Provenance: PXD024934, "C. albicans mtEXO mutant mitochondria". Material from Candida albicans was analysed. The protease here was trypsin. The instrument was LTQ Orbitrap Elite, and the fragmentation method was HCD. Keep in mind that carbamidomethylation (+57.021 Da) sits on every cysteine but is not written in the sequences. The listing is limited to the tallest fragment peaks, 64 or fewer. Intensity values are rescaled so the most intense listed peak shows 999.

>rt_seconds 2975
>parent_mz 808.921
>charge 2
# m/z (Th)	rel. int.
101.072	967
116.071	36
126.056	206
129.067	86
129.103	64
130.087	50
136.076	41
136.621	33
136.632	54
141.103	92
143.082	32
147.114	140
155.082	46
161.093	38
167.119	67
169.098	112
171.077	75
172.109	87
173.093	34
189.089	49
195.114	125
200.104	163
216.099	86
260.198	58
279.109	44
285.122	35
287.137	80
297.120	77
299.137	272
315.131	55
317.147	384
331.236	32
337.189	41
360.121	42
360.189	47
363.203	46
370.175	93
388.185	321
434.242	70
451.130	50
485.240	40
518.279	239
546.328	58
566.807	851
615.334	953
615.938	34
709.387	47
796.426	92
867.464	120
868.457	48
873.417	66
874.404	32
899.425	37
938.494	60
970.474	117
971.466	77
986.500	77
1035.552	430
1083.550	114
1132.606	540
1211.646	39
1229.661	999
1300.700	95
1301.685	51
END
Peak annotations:
| m/z | ion |
|---|---|
| 147.114 | y1 +K |
| 260.198 | y2 +I |
| 331.236 | y3 +A |
| 546.328 | y5 +SQ |
| 709.387 | y6 +Y |
| 796.426 | y7 +S |
| 867.464 | y8 +A |
| 938.494 | y9 +A |
| 1035.552 | y10 +P |
| 518.279 | y10(2+) |
| 1132.606 | y11 +P |
| 566.807 | y11(2+) |
| 1229.661 | y12 +P |
| 615.334 | y12(2+) |
| 1300.700 | y13 +A |
| 189.089 | b2 +TS |
| 317.147 | b3 +Q |
| 388.185 | b4 +A |
| 485.240 | b5 +P |
| 129.103 | y1-H2O |
| 130.087 | y1-NH3 |
| 1211.646 | y12-H2O |
| 171.077 | b2-H2O |
| 299.137 | b3-H2O |
| 370.175 | b4-H2O |
| 161.093 | a2 |
| 360.189 | a4 |
| 141.103 | AP-CO internal |
| 143.082 | AA internal |
| 167.119 | PP-CO internal |
| 169.098 | AP internal |
| 172.109 | QA-CO internal |
| 195.114 | PP internal |
| 200.104 | QA internal |
| 216.099 | SQ internal |
| 287.137 | SQA internal |
| 337.189 | PPAA internal |
| 363.203 | APPP internal |
| 434.242 | PPPAA internal |
| 101.072 | immonium Q |
| 136.076 | immonium Y |
Candidate: TSQAPPPAASYSQAIK (0.99)
Elemental formula: C71H113N19O24
Intensity explained: 85%
Backbone bonds with an ion: 13 of 15
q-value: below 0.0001
Taxon: Candida albicans